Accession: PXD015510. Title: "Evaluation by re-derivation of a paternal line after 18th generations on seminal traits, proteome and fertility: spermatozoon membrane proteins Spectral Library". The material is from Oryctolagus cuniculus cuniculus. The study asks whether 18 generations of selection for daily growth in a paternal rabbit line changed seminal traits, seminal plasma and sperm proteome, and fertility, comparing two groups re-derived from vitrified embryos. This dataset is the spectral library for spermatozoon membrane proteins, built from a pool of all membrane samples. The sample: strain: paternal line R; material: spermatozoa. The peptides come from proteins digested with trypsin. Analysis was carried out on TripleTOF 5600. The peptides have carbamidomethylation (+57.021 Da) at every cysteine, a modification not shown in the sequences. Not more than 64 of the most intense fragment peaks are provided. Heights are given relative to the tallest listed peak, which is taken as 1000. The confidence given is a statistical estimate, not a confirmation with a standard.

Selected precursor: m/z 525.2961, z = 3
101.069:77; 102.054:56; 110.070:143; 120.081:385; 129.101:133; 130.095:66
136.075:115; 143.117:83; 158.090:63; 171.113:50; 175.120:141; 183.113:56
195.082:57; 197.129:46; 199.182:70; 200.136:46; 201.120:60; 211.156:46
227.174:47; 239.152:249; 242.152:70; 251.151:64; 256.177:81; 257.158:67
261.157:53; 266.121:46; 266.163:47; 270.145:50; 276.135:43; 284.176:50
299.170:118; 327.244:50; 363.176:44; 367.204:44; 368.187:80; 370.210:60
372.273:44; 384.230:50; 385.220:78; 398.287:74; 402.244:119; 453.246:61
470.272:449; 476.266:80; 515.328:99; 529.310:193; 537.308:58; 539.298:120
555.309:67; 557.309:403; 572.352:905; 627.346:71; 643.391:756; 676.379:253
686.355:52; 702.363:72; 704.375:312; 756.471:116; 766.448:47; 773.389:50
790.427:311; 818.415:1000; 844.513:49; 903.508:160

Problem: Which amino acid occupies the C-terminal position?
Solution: Arginine, written R.

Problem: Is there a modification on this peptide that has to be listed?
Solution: No, nothing to report.

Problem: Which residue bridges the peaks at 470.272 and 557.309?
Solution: Observed 87.037, residue mass 87.032, matched to serine (S).

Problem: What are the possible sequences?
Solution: VRVDSFNIAGLQVR (firm)

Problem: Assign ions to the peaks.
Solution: 120.081 = b2-NH3(2+); 143.117 = GL-CO internal; 158.090 = y1-NH3; 171.113 = GL internal; 175.120 = y1; 239.152 = b2-NH3; 242.152 = LQ internal; 256.177 = b2; 257.158 = y2-NH3; 270.145 = b5-H2O(2+); 299.170 = NIA internal; 327.244 = a3; 370.210 = AGLQ internal; 385.220 = y3-NH3; 402.244 = y3; 453.246 = b4-NH3; 470.272 = b4; 515.328 = y4; 529.310 = a5; 539.298 = b5-H2O; 557.309 = b5; 572.352 = y5; 643.391 = y6; 676.379 = a6; 686.355 = b6-H2O; 704.375 = b6; 756.471 = y7; 790.427 = a7; 818.415 = b7

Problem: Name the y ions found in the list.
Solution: y1, y3, y4, y5, y6 and y7.

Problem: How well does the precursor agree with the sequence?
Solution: The mass error is -4.5 ppm, as the calculated m/z is 525.2985.